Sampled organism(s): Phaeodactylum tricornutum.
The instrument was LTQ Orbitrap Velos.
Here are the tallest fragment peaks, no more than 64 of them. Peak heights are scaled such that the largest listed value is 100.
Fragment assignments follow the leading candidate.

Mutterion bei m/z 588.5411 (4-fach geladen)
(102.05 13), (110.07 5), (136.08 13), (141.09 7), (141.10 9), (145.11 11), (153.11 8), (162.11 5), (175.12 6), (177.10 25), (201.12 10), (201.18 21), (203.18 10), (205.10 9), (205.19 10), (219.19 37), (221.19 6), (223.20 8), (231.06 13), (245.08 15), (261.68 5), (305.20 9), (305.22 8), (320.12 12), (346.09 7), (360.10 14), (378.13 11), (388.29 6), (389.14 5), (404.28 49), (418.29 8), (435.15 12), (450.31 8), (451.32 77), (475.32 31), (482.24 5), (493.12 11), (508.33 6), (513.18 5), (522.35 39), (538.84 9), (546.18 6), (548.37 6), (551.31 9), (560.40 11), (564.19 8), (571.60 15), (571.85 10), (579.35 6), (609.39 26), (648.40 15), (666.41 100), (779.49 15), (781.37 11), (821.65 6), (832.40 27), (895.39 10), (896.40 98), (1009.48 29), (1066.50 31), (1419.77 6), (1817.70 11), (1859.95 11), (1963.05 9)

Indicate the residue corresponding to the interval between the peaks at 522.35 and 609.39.
The distance between the peaks is 87.04, which fits the residue mass of serine (S), 87.03.

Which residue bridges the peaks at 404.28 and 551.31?
Here the gap is 147.03, a match for methionine (M) with oxidation with its residue mass of 147.04.

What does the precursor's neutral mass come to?
Subtract 1.00728 from the m/z and multiply the result by 4: 2350.135 Da.

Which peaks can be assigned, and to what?
666.41 [y4+], 896.40 [b5+], 451.32 [y1+], 404.28 [b1+], 522.35 [y2+], 1066.50 [b7+], 1009.48 [b6+], 832.40 [b5-CH4SO+], 609.39 [y3+], 177.10 [GF-CO internal], 779.49 [y5+], 245.08 [DE internal], 648.40 [y4-H2O+], 360.10 [DDE internal], 231.06 [DD internal], 102.05 [E immonium], 320.12 [GFD internal], 435.15 [GFDD internal], 378.13 [FDD internal], 781.37 [b4+], 493.12 [M(+15.99)DDD internal], 551.31 [b2+], 205.10 [GF internal], 305.22 [intact tag], 346.09 [DDD internal], 261.68 [y2++]

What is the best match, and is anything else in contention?
#1 (+304.21)-VM(+15.99)DDDIGFDDEIGSAK(+304.21) - high, 99%

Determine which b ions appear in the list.
b1, b2, b4, b5, b6 and b7.

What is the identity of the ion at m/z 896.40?
The ion b5+ accounts for m/z 896.40: the first 5 residues (VMDDD), charge 1+.